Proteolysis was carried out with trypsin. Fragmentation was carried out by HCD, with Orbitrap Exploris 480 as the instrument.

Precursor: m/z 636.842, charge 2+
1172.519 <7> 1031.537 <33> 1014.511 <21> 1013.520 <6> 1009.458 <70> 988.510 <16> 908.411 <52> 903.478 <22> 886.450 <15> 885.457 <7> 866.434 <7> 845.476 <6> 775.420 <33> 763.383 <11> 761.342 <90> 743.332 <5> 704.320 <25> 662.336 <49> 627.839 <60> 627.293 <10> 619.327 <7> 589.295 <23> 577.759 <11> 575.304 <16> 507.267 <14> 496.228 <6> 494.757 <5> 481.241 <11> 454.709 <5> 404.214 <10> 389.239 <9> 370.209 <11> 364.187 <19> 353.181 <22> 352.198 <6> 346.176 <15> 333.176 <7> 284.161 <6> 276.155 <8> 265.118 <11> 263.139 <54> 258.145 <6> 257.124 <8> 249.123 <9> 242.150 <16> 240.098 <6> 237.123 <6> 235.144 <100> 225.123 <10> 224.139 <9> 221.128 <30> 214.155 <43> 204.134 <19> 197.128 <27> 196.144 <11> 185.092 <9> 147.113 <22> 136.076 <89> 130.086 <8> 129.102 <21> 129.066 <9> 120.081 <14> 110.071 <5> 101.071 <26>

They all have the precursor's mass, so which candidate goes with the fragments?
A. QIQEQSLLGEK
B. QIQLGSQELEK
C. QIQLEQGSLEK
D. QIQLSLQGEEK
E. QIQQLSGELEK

It's E: QIQQLSGELEK. The b and y ions that match come to 7 for A, 7 for B, 7 for C, 6 for D and 10 for E.

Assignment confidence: almost certain
Assigned peaks: 101.071 -> a1 | 129.102 -> y1-H2O | 130.086 -> y1-NH3 | 147.113 -> y1 | 214.155 -> a2 | 224.139 -> b2-H2O | 225.123 -> b2-NH3 | 242.150 -> b2 | 258.145 -> y2-H2O | 276.155 -> y2 | 352.198 -> b3-H2O | 353.181 -> b3-NH3 | 370.209 -> b3 | 389.239 -> y3 | 481.241 -> b4-NH3 | 507.267 -> y9-H2O 2+ | 575.304 -> y5 | 627.839 -> prec-H2O 2+ | 662.336 -> y6 | 775.420 -> y7 | 866.434 -> b8-H2O | 886.450 -> y8-NH3 | 903.478 -> y8 | 1013.520 -> y9-H2O | 1014.511 -> y9-NH3 | 1031.537 -> y9